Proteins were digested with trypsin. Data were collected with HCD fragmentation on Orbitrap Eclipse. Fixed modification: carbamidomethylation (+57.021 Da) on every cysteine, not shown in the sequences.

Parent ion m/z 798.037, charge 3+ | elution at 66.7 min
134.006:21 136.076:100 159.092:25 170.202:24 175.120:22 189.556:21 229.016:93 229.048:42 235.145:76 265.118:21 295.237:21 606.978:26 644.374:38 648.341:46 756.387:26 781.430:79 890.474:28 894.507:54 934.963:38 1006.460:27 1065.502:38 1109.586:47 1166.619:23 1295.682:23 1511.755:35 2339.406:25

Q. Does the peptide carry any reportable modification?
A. No.

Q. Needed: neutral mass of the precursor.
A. Result 2391.089 Da; calc: (m/z − 1.00728) × 3.

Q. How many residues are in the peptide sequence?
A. 19 residues long.

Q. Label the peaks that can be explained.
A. imm(Y) at 136.08; imm(W) at 159.09; y1 at 175.12; a2 at 235.15; internal-YT at 265.12; y5 at 644.37; y10²⁺ at 648.34; y12²⁺ at 756.39; y6 at 781.43; y7 at 894.51; y15²⁺ at 934.96; y16-NH3²⁺ at 1006.46; y17²⁺ at 1065.50; y9 at 1109.59; y10 at 1295.68; y12 at 1511.76

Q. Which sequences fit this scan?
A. VYTCNNESEWSQIHENIIR
Posterior probability: 0.99
Close rivals: none in contention